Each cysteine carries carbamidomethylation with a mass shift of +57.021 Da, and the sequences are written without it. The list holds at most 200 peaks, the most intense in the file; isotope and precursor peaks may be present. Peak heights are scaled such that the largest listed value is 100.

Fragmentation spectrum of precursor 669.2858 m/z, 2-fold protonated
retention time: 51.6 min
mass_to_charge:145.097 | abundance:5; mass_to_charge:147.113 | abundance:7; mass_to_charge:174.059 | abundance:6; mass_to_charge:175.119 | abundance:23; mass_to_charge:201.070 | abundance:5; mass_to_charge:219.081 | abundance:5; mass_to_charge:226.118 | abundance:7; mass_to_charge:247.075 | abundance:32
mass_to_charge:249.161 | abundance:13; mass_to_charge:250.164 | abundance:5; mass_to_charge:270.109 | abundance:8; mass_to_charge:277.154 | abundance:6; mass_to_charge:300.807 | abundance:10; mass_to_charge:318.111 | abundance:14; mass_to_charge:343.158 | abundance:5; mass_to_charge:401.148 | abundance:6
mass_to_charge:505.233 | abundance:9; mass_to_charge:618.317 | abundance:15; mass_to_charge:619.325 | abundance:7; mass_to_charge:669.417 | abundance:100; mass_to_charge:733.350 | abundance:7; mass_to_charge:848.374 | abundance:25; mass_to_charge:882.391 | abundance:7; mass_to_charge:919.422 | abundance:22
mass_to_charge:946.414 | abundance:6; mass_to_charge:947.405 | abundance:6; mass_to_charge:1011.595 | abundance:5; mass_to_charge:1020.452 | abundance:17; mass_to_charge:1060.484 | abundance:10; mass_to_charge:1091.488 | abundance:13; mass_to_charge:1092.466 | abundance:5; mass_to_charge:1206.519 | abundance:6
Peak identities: 175.12 [y1], 505.23 [y4], 618.32 [y5], 733.35 [y6], 848.37 [y7], 919.42 [y8], 1020.45 [y9], 1091.49 [y10], 1206.52 [y11], 247.08 [b2], 318.11 [b3], 401.15 [b4-H2O], 219.08 [a2], 619.33 [y5 M+1]
Rank 1: MDATAN(deam)DITNDR (prob. 0.99)
Precursor mass error: +0.4 ppm
Explained intensity: 48%
Bonds covered: 9 of 11
Protein: Protein disulfide-isomerase A4 (Pdia4, P38659)
Residues: 581-592
Species: Rattus norvegicus
Residues whose order the peaks leave open: T9-D11

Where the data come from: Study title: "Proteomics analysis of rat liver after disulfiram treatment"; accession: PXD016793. organism=Rattus norvegicus. Recorded for this sample: strain: Sprague-Dawley; material: liver; treatment: none (standard diet alone); dose: 0 mg/kg body weight; medium: standard diet; time: 12 weeks. Digestion protease: trypsin. Instrument used: Q Exactive. Fragmentation used: HCD.